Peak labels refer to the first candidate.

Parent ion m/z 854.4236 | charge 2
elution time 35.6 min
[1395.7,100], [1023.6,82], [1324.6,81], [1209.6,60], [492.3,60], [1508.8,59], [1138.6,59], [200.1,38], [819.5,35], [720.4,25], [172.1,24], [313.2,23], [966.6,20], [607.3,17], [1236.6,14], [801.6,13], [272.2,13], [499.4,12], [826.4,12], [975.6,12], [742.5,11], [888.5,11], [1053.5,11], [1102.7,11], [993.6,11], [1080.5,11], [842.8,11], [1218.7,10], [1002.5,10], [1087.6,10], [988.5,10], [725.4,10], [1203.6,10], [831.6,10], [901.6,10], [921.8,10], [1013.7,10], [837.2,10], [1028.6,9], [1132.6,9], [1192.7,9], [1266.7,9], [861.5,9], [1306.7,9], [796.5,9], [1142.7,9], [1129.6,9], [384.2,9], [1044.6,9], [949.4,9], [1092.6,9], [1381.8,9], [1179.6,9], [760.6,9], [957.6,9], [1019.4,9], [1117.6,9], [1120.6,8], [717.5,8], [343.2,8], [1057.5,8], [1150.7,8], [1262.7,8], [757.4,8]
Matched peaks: [(272.2, "y2"), (492.3, "y4"), (607.3, "y5"), (720.4, "y6"), (819.5, "y7"), (966.6, "y8"), (1023.6, "y9"), (1138.6, "y10"), (1209.6, "y11"), (1324.6, "y12"), (1395.7, "y13"), (1508.8, "y14"), (200.1, "b2"), (313.2, "b3"), (384.2, "b4"), (499.4, "b5"), (742.5, "b8"), (988.5, "b10"), (1306.7, "y12-H2O"), (172.1, "a2"), (861.5, "a9")]
Hits:
1. (cam)-AALADADGFVLDGYPR - 70%
2. none of these - 30%
Neutral mass: 1706.833 Da

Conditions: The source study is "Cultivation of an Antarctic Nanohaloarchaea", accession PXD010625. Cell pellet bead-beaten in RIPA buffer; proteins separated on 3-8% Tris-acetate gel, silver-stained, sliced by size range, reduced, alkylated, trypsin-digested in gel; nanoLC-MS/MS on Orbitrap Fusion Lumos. Conditions of this sample: run type: fraction series; organism: Candidatus Nanohaloarchaeum antarcticus with Halorubrum lacusprofundi (enrichment co-culture); material: cells (whole cell protein extract); extract: SDS-PAGE gel slice, in-gel trypsin digest; fraction: gel slice below 52 kDa. Protein cleavage by trypsin. For these measurements the instrument was Orbitrap Fusion Lumos. MS2 resolution: low (0.5 m/z tolerance).